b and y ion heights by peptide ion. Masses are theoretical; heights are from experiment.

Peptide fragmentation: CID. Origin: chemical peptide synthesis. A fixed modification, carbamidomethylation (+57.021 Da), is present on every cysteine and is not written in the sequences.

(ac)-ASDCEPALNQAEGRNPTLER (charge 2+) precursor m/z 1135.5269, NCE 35
1655.708 ... 0.030 b15 | 1541.665 ... 0.030 b14
1079.003 ... 0.020 y19++ | 1071.554 ... 0.010 y9
1035.487 ... 0.030 y18++ | 977.974 ... 1.000 y17++
942.512 ... 0.130 y8 | 897.958 ... 0.020 y16++
886.361 ... 0.010 b8 | 833.437 ... 0.660 y15++
773.277 ... 0.030 b7 | 749.392 ... 0.010 y13++
729.389 ... 0.070 y6 | 702.240 ... 0.010 b6
692.850 ... 0.030 y12++ | 615.346 ... 0.100 y5
605.187 ... 0.010 b5 | 571.799 ... 0.010 y10++

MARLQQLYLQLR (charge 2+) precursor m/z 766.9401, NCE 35
1358.761 ... 0.849 b11 | 1330.795 ... 0.411 y10
1245.677 ... 0.562 b10 | 1174.694 ... 0.877 y9
1117.619 ... 0.644 b9 | 1061.610 ... 0.644 y8
1004.535 ... 1.000 b8 | 933.552 ... 0.726 y7
841.471 ... 0.658 b7 | 805.493 ... 0.616 y6
728.387 ... 0.329 b6 | 701.420 ... 0.151 y11++
692.409 ... 0.863 y5 | 679.884 ... 0.068 b11++
665.901 ... 0.178 y10++ | 623.342 ... 0.082 b10++
600.329 ... 0.301 b5 | 587.851 ... 0.068 y9++
559.313 ... 0.123 b9++ | 531.309 ... 0.041 y8++
529.346 ... 0.479 y4 | 502.771 ... 0.233 b8++
472.270 ... 0.151 b4 | 467.279 ... 0.027 y7++
421.239 ... 0.068 b7++ | 416.262 ... 0.192 y3
403.250 ... 0.027 y6++ | 364.697 ... 0.027 b6++
359.186 ... 0.452 b3 | 288.203 ... 0.192 y2

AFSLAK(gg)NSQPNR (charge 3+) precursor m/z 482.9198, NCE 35
732.404 ... 0.020 b6 | 715.348 ... 0.020 y6
688.357 ... 0.010 y11++ | 614.823 ... 1.000 y10++
601.305 ... 0.030 y5 | 571.307 ... 0.120 y9++
531.272 ... 0.050 b9++ | 514.273 ... 0.220 y4
467.243 ... 0.030 b8++ | 419.229 ... 0.030 b4
386.215 ... 0.300 y3 | 358.178 ... 0.050 y6++
306.145 ... 0.030 b3 | 301.156 ... 0.030 y5++
219.113 ... 0.100 b2 | 193.611 ... 0.010 y3++

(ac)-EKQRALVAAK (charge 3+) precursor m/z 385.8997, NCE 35
768.436 ... 0.020 b6 | 728.478 ... 0.010 y7
655.352 ... 0.010 b5 | 572.377 ... 0.040 y6
505.293 ... 0.110 b9++ | 501.340 ... 0.060 y5
492.819 ... 1.000 y9++ | 469.775 ... 0.160 b8++
434.256 ... 0.090 b7++ | 428.772 ... 0.770 y8++
428.214 ... 0.010 b3 | 364.742 ... 0.090 y7++
328.180 ... 0.030 b5++ | 292.661 ... 0.060 b4++
289.187 ... 0.060 y3 | 218.150 ... 0.060 y2
194.631 ... 0.020 y4++ | 147.113 ... 0.120 y1

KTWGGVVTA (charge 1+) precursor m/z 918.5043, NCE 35
829.457 ... 0.570 b8 | 790.409 ... 0.070 y8
728.409 ... 1.000 b7 | 689.362 ... 0.120 y7
629.341 ... 0.460 b6 | 530.272 ... 0.040 b5
503.282 ... 0.010 y6 | 473.251 ... 0.060 b4
416.229 ... 0.020 b3